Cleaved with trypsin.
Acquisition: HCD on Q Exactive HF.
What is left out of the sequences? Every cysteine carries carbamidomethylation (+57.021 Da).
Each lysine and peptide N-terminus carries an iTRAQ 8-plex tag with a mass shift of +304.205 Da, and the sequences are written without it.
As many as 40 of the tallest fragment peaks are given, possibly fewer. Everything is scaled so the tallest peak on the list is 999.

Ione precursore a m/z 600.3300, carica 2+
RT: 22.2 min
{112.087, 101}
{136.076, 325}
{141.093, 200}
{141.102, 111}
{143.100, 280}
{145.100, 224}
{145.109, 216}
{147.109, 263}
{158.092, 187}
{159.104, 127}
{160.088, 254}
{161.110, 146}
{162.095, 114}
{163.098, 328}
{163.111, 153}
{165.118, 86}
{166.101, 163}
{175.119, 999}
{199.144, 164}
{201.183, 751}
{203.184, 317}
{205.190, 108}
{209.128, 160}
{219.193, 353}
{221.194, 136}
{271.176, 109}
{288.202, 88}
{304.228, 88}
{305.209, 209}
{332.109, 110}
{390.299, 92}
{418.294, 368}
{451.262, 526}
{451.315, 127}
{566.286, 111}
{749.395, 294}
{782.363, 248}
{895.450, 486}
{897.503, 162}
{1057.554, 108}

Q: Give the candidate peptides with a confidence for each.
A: ISEDYIR (very strong, 99%)

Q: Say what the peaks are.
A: {"imm(R-NH3)": 112.087, "imm(Y)": 136.076, "y1-NH3": 158.092, "y1": 175.119, "y2-NH3": 271.176, "y2": 288.202, "whole tag": 305.209, "internal-SED": 332.109, "a1": 390.299, "b1": 418.294, "y3": 451.262, "y4": 566.286, "b4": 749.395, "y6": 782.363}

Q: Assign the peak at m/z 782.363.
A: The annotation at m/z 782.363 is y6, which stands for the last 6 residues (SEDYIR), charge 1+.